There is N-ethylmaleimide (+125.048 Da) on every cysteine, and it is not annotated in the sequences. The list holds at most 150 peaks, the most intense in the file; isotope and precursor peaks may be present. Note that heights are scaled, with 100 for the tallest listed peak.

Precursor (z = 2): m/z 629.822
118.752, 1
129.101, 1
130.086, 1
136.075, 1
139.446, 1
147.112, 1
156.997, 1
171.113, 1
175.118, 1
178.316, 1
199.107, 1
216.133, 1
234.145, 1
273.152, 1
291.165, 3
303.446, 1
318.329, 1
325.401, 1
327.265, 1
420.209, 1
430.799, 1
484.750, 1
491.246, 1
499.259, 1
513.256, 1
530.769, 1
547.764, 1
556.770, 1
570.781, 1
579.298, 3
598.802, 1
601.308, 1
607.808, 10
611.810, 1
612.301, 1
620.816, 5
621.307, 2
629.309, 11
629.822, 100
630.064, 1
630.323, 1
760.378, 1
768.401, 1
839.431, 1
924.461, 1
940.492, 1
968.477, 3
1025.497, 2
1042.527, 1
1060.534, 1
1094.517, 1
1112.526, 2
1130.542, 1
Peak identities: 629.82 parent(2+), 620.82 parent-18(2+), 579.30 y12(2+), 968.48 b10, 291.17 y3, 621.31 parent-17(2+), 1112.53 b12, 1025.50 b11, 147.11 y1, 234.15 y2, 129.10 y1-18, 760.38 y8, 839.43 b9, 1060.53 y11, 499.26 b5, 420.21 y4, 530.77 y11(2+), 630.32 parent(2+) isotope, 570.78 y12-17(2+), 171.11 a2, 199.11 b2, 768.40 b8, 513.26 b11(2+), 130.09 y1-17, 491.25 y5, 216.13 y2-18, 1094.52 b12-18, 547.76 b12-18(2+), 273.15 y3-18, 556.77 b12(2+), 1042.53 y11-18, 484.75 b10(2+)
Peptide candidates:
  TPSGRPTAAEGSK, high
Formula: C51H87N17O20 | Explained intensity: 83% | Backbone bonds with an ion: 8 of 12 | Specificity: one end was not made by the enzyme

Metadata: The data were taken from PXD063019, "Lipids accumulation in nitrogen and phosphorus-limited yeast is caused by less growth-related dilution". The study's record names Yarrowia lipolytica and Rhodotorula toruloides. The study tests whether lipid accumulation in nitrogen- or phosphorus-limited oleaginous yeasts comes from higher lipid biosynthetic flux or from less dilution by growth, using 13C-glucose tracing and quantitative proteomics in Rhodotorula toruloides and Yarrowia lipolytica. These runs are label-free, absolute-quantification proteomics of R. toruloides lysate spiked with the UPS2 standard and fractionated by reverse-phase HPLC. Experimental condition: strain: IFO0880; material: cells; method: label-free data-dependent acquisition, Orbitrap Fusion Lumos. The sample was digested using trypsin. Fragmentation = HCD.